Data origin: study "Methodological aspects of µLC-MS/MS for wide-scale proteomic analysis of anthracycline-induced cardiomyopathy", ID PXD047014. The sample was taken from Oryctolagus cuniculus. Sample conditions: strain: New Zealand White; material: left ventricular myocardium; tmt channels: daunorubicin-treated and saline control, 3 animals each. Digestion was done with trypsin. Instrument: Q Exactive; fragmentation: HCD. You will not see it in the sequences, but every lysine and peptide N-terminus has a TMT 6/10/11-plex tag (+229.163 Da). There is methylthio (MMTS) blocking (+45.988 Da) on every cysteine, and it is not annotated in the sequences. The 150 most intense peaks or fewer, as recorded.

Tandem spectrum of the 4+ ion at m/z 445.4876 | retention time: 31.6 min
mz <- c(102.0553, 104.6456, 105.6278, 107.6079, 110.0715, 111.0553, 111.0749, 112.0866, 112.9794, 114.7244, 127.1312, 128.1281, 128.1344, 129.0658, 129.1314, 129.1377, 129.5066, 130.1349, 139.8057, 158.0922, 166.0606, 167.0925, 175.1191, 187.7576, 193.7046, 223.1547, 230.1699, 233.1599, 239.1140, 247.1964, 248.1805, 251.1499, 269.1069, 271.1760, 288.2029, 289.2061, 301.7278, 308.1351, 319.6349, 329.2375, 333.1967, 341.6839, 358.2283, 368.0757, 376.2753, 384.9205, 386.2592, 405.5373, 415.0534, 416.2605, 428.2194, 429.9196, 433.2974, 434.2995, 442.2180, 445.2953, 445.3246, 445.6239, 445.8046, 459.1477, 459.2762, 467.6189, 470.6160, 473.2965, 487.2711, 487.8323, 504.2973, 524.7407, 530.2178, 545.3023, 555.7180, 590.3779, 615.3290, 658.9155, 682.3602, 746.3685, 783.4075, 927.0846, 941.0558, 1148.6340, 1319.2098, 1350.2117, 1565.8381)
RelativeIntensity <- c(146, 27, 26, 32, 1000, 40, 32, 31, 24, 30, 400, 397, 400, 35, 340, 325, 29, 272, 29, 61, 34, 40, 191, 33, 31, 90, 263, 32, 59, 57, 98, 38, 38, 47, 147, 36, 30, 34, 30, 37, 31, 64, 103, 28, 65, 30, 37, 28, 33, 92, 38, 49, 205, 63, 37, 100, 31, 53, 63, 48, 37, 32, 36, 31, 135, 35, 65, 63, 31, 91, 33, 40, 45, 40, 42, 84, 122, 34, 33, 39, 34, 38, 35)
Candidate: QEQMHITHEQLR
Assignment confidence: 0.99
Theoretical neutral mass: 1777.9096 Da; Cleavages seen: 11 of 11; Measured neutral mass: 1777.921 Da; Order not fixed by the main ion series: none
Annotated peaks:
- immonium E, 102.0553
- immonium H, 110.0715
- immonium H M+1, 111.0749
- immonium R-NH3, 112.0866
- reporter ion, 127.1312
- reporter ion, 128.1281
- reporter ion, 128.1344
- reporter ion, 129.1314
- reporter ion, 129.1377
- reporter ion, 130.1349
- y1-NH3, 158.0922
- y1, 175.1191
- int HI-CO, 223.1547
- tag ion, 230.1699
- int TH, 239.1140
- int HI, 251.1499
- int MH, 269.1069
- y2-NH3, 271.1760
- y2, 288.2029
- y2 M+1, 289.2061
- y5++, 341.6839
- b1, 358.2283
- y3, 416.2605
- b5++, 442.2180
- a2, 459.2762
- b2, 487.2711
- y4, 545.3023
- b3, 615.3290
- y5, 682.3602
- b4, 746.3685
- y6, 783.4075